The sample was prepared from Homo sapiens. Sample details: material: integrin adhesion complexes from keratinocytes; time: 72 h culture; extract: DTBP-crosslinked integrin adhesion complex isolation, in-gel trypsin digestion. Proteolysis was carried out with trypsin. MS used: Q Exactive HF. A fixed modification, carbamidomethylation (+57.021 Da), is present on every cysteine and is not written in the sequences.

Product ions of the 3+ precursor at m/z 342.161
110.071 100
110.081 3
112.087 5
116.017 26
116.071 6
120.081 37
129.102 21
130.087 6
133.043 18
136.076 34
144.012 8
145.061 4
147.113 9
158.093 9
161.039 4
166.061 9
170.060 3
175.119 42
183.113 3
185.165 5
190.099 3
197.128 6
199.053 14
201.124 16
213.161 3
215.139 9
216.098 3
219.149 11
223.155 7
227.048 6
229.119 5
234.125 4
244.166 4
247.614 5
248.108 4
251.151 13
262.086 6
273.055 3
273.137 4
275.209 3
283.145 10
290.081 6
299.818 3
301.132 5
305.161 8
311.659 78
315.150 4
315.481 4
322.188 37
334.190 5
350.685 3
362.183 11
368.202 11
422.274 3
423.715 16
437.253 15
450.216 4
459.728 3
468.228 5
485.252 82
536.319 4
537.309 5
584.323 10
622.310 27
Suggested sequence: CQ(deam)LHYFR
Confidence in the match: confident, 99%
Mods: deamidation on Q2
Calculated mass: 1023.4596 Da
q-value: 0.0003
Source protein: Laminin subunit beta-3 (LAMB3, Q13751)
Protein positions: 358-364
Organism: Homo sapiens
Precursor neutral mass: 1023.461 Da
Residues whose order the peaks leave open: C1-Q2
Peak assignments: 110.071 -> Imm-H, 112.087 -> Imm-R-NH3, 120.081 -> Imm-F, 133.043 -> a1, 136.076 -> Imm-Y, 158.093 -> y1-NH3, 175.119 -> y1, 223.155 -> internal LH-CO, 251.151 -> internal LH, 262.086 -> a2, 273.055 -> b2-NH3, 273.137 -> internal HY-CO, 290.081 -> b2, 301.132 -> internal HY, 305.161 -> y2-NH3, 311.659 -> y4^2+, 322.188 -> y2, 368.202 -> y5^2+, 468.228 -> y3-NH3, 485.252 -> y3, 622.310 -> y4